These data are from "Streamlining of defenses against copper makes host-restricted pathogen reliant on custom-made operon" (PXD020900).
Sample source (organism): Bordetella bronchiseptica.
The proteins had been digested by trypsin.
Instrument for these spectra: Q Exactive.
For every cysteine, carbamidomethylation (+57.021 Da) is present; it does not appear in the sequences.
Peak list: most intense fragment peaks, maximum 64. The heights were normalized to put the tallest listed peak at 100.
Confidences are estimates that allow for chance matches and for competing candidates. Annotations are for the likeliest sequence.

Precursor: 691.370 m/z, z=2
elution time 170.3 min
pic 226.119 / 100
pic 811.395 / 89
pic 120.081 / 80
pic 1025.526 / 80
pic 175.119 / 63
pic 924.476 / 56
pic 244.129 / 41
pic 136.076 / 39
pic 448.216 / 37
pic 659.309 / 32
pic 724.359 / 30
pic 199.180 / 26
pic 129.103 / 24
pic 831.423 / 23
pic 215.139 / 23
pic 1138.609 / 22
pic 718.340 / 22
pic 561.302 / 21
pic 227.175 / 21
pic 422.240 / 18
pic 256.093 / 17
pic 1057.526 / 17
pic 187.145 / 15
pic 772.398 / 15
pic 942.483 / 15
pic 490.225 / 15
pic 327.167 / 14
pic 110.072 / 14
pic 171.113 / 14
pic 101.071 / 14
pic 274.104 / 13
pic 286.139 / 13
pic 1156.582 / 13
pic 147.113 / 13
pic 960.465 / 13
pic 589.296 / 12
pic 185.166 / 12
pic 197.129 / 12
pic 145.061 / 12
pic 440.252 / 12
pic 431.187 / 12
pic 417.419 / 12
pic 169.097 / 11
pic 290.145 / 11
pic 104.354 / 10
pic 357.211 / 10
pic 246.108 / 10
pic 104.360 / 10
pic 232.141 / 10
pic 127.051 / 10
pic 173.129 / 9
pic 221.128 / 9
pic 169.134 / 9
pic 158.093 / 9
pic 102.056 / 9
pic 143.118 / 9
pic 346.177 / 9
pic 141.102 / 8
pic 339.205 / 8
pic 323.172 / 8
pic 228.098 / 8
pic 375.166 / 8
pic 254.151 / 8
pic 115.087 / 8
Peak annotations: y1 175.119, y4 448.216, y5 561.302, y6 724.359, y7 811.395, y8 924.476, y9 1025.526, y10 1138.609, b2 145.061, b3 244.129, b4 357.211, y1-NH3 158.093, y4-NH3 431.187, b2-H2O 127.051, b3-H2O 226.119, b4-H2O 339.205, b5-H2O 440.252, internal-LG-CO 143.118, internal-LG 171.113, internal-LT-CO 187.145, internal-LT-H2O 197.129, internal-LT 215.139, internal-GSE-H2O 256.093, internal-GSE 274.104, immonium E 102.056, immonium Y 136.076
Likeliest peptide: GSVLTLSYLGSER (confident, 99%)
Modifications: none; Calculated monoisotopic mass: 1380.7249 Da; Protein: Enoyl-[acyl-carrier-protein] reductase [NADH] (fabI, A0ABR4RI26); Organism: Bordetella bronchiseptica; Residues whose order the peaks leave open: G1-S2, G10-E12